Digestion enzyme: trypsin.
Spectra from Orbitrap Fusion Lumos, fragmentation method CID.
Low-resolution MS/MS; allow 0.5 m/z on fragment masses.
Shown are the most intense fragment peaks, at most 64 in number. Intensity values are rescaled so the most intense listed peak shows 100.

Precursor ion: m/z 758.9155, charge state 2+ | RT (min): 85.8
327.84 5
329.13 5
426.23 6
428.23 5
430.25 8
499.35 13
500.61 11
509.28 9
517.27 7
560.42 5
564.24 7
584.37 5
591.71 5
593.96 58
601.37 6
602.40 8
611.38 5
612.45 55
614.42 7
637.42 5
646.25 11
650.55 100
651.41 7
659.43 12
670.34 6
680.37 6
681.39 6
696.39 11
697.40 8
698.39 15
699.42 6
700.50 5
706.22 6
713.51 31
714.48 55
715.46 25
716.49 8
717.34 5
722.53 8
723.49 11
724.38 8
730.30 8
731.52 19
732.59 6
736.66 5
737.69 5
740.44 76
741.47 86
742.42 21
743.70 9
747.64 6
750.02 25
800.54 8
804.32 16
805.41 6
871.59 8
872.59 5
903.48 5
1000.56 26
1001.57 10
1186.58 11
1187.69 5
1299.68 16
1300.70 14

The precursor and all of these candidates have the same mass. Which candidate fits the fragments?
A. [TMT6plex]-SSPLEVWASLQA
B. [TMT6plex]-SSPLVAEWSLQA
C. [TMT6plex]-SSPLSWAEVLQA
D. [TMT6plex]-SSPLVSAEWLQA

Option: D; peptide: [TMT6plex]-SSPLVSAEWLQA. Count the b and y ions that match: 5 for A, 6 for B, 5 for C and 12 for D.

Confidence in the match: secure
Ion assignments: 517.27 [y4]; 614.42 [b4]; 646.25 [y5]; 696.39 [b5-NH3]; 713.51 [b5]; 750.02 [precursor-H2O++]; 800.54 [b6]; 804.32 [y7]; 805.41 [y7 iso1]; 871.59 [b7]; 872.59 [b7 iso1]; 903.48 [y8]; 1000.56 [b8]; 1001.57 [b8 iso1]; 1186.58 [b9]; 1187.69 [b9 iso1]; 1299.68 [b10]; 1300.70 [b10 iso1]